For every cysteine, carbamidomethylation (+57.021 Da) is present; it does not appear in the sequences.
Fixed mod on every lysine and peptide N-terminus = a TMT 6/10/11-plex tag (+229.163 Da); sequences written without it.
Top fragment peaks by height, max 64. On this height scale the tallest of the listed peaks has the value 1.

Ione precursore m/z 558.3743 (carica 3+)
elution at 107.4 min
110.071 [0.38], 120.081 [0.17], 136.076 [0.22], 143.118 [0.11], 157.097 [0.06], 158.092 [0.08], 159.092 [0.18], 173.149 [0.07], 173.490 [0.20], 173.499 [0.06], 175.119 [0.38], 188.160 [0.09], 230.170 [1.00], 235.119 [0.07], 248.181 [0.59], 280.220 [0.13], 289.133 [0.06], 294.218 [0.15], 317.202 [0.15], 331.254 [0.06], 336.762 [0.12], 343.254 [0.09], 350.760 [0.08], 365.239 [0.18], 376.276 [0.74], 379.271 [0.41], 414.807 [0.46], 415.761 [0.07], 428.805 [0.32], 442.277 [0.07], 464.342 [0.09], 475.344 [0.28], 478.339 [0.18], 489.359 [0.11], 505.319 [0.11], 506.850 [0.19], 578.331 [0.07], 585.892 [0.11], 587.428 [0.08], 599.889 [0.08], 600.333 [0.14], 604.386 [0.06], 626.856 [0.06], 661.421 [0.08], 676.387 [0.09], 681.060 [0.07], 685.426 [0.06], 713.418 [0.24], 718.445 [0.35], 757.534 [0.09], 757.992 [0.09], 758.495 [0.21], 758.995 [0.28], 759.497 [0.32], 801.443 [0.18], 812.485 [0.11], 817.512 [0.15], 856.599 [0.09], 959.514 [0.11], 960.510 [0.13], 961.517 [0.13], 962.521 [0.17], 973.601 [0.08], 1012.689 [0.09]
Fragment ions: y1 +K = 376.276, y2 +V = 475.344, y3 +W = 661.421, y4 +G = 718.445, y5 +V = 817.512, y7 +GV = 973.601, b1 +K = 587.428, b1^2 = 294.218, b2^2 +I = 350.760, b3 +G = 757.534, b3^2 = 379.271, b4 +V = 856.599, b4^2 = 428.805, b5^2 +V = 478.339, b6 +G = 1012.689, b6^2 = 506.850, b7^2 +W = 599.889, imm. W = 159.092, cleaved tag = 230.170
Leading candidate: KIGVVGWVK
Confidence: firm
Runners-up: n/a
Elemental formula: C72[13C]12H140N15[15N]3O16; Bonds covered: 8 of 8; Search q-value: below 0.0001

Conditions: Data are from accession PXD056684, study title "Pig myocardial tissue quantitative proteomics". The sample was prepared from Sus scrofa domesticus. Recorded for this sample: strain: Large White; material: myocardial tissue. The digestion used trypsin. For these measurements the instrument was Orbitrap Fusion and fragmentation was done by HCD.